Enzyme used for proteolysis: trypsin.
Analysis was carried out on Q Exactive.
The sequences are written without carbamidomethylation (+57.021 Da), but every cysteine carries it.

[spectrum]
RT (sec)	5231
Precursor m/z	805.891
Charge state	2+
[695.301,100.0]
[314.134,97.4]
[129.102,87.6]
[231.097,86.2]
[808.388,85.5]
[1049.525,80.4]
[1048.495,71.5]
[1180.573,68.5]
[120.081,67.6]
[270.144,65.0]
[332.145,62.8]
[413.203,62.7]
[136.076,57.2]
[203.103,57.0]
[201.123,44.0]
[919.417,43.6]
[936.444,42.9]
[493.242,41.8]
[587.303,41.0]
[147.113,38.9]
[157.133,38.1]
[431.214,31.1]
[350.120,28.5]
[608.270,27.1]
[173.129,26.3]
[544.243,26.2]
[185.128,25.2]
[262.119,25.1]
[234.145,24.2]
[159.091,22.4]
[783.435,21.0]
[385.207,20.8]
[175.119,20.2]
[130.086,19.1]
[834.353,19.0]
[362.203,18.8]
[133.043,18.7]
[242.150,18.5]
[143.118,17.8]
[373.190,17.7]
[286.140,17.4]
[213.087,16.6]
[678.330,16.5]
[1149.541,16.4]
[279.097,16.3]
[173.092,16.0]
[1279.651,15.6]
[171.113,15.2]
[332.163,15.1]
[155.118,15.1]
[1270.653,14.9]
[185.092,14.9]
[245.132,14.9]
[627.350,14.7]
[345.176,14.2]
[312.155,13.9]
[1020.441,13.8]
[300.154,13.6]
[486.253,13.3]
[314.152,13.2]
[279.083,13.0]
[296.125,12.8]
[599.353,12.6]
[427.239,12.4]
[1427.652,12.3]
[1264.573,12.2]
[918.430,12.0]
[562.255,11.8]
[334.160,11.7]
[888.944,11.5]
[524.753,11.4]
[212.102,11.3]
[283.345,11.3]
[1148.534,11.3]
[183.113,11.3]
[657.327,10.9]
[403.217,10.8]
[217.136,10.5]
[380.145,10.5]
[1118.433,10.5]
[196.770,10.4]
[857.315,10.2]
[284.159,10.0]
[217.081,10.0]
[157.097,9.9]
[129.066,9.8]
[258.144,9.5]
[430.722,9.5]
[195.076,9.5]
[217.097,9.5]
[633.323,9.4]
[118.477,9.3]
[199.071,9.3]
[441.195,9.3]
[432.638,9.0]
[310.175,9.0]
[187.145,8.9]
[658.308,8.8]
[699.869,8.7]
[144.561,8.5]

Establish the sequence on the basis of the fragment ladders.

The neutral mass calculated from the precursor m/z 805.891 and charge 2+ is 1609.767 Da.

Take water plus a proton (19.018) as the start and read the y series from the C-terminus:
y1 147.113: +128.095 = K
y2 234.145: +87.032 = S
y3 362.203: +128.058 = Q
y4 493.242: +131.039 = M
y5 608.270: +115.028 = D
y6 695.301: +87.031 = S
y7 808.388: +113.087 = L/I
y8 936.444: +128.056 = Q
y9 1049.525: +113.081 = L/I
y10 1180.573: +131.048 = M
Final y -> MH+: 430.20 = a gap that this step does not resolve

b series read N-terminus first; origin at a proton (1.007):
b2 231.097: +230.090 = maybe E + T, or M + V; order not shown
b3 332.145: +101.048 = T
b4 431.214: +99.069 = V
b5 562.255: +131.041 = M

What the steps support is [gap 230.090]TVMLQLSDMQSK; they leave the rest open. Any L could be I.

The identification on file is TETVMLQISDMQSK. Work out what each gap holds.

TE accounts for the 230.090 gap (calc. 230.090).
Whole peptide: calculated 1609.769 Da, measured 1609.767.

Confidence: 99%
Labelled peaks: 129.102 [y1-H2O], 130.086 [y1-NH3], 147.113 [y1], 173.129 [internal TV-CO], 183.113 [internal TV-H2O], 201.123 [internal TV], 203.103 [a2], 213.087 [b2-H2O], 217.136 [internal ML-CO], 231.097 [b2], 234.145 [y2], 242.150 [internal LQ], 245.132 [internal ML], 314.134 [b3-H2O], 314.152 [internal TVM-H2O], 332.145 [b3], 332.163 [internal TVM], 345.176 [y3-NH3], 362.203 [y3], 373.190 [internal MLQ], 403.217 [a4], 413.203 [b4-H2O], 431.214 [b4], 493.242 [y4], 544.243 [b5-H2O], 562.255 [b5], 608.270 [y5], 657.327 [b6-H2O], 695.301 [y6], 808.388 [y7], 918.430 [y8-H2O], 919.417 [y8-NH3], 936.444 [y8], 1049.525 [y9], 1180.573 [y10]